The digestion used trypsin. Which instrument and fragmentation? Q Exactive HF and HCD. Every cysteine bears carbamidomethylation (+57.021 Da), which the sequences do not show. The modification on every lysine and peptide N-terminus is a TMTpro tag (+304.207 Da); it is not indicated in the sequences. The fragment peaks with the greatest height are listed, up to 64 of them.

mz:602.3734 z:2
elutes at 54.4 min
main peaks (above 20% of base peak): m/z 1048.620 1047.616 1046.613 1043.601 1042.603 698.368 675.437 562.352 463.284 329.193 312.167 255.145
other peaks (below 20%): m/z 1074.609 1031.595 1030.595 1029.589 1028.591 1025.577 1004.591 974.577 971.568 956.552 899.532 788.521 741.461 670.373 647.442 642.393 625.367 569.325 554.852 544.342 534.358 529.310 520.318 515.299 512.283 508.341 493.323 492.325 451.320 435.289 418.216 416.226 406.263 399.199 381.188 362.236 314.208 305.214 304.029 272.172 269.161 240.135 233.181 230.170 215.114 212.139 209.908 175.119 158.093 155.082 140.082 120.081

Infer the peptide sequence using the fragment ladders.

For the precursor at m/z 602.3734 in charge state 2+, the neutral mass is 1202.732 Da.

y-ion series, C-terminus onward, starting at 19.018 (water plus a proton):
y1 175.119: +156.101 = R
y2 272.172: +97.053 = P
y3 329.193: +57.021 = G
y4 416.226: +87.033 = S
y5 529.310: +113.084 = L/I
y6 642.393: +113.083 = L/I
y7 741.461: +99.068 = V
From the end of the y ladder to the whole peptide (MH+): 462.28 = a gap that could be A + S, or G + T, after taking off the terminal +304.21

For the b series, read from the N-terminus and start from a proton (1.007):
b1 362.236: +361.229 = G with the terminal +304.21
b2 463.284: +101.048 = T
b3 562.352: +99.068 = V
b4 675.437: +113.085 = L/I
b5 788.521: +113.084 = L/I

The peptide comes out as GTVLLSGPR, calculated mass 1202.731 Da. The mass differences alone cannot distinguish L from I.

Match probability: 0.99
Ion assignments:
- 175.12: y1
- 272.17: y2
- 329.19: y3
- 416.23: y4
- 529.31: y5
- 642.39: y6
- 741.46: y7
- 362.24: b1
- 463.28: b2
- 562.35: b3
- 675.44: b4
- 788.52: b5
- 158.09: y1-NH3
- 255.15: y2-NH3
- 312.17: y3-NH3
- 399.20: y4-NH3
- 512.28: y5-NH3
- 625.37: y6-NH3
- 544.34: b3-H2O
- 435.29: a2
- 534.36: a3
- 647.44: a4
- 314.21: int. TVL
- 305.21: intact tag